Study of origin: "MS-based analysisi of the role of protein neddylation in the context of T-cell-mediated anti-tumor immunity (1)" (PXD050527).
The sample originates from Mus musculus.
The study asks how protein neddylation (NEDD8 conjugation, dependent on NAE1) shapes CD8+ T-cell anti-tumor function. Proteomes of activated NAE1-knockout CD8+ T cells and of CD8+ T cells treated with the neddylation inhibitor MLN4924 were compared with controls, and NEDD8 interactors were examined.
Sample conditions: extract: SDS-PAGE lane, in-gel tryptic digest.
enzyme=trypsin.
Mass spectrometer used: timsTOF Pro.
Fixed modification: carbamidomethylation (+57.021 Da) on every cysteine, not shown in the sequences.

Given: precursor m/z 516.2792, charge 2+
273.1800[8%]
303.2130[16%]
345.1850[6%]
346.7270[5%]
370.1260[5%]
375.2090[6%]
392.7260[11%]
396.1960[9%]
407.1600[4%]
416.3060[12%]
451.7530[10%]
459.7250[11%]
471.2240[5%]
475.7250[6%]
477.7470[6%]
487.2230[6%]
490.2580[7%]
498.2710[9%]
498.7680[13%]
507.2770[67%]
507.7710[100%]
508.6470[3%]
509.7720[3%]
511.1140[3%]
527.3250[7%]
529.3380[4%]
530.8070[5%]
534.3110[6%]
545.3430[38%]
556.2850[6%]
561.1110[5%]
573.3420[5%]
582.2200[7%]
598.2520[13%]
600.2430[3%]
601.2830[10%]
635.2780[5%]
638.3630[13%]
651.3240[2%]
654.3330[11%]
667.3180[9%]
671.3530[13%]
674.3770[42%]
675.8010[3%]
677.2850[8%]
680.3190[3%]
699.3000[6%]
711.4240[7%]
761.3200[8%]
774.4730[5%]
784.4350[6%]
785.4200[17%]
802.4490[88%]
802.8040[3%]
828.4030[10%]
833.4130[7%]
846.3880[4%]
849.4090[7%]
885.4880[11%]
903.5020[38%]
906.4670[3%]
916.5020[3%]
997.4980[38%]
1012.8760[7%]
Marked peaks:
303.21 y2
416.31 y3
545.34 y4
273.18 y4++
674.38 y5
802.45 y6
903.50 y7
487.22 b4
527.33 y4-H2O
784.44 y6-H2O
785.42 y6-NH3
392.73 y6-H2O++
885.49 y7-H2O
598.25 b5-H2O
507.28 p-H2O++
507.77 p-NH3++
Possible identities:
  QTQEEIKR (very strong)
Mods: none; Molecular formula: C42H74N14O16; Calculated mass: 1030.5407 Da; Explained intensity: 59%; Source protein: Oxysterol-binding protein-related protein 8 (Osbpl8, B9EJ86); Species: Mus musculus; Residues the ladder does not order: K7-R8